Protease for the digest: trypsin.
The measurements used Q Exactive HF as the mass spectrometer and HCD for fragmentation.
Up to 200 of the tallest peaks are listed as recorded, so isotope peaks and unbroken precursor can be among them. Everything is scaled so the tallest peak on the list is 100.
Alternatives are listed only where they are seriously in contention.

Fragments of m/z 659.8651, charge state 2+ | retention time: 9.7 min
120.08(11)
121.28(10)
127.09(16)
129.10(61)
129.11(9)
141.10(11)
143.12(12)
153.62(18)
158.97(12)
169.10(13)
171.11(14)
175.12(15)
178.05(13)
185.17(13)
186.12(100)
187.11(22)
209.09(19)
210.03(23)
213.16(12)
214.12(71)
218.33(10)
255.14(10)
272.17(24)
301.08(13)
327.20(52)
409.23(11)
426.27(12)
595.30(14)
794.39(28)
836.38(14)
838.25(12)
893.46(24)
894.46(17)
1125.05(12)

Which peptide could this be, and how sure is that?
NVLVVAQGEHPR - very strong

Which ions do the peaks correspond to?
186.12 [a2]; 214.12 [b2]; 327.20 [b3]; 794.39 [y7]; 893.46 [y8]; 272.17 [y2]; 894.46 [y8 M+1]; 175.12 [y1]; 595.30 [y5]; 171.11 [VA internal]; 185.17 [VL-CO internal]; 426.27 [b4]; 143.12 [VA-CO internal]; 213.16 [VL internal]; 409.23 [y3]; 255.14 [y2-NH3]

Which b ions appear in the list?
b2, b3 and b4.

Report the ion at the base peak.
m/z: 186.12 | Ion: a2 | Description: the first 2 residues (NV), charge 1+, minus CO

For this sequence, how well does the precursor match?
Theory gives m/z 659.8649; the error is then +0.2 ppm.

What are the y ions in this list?
y1, y2, y3, y5, y7 and y8.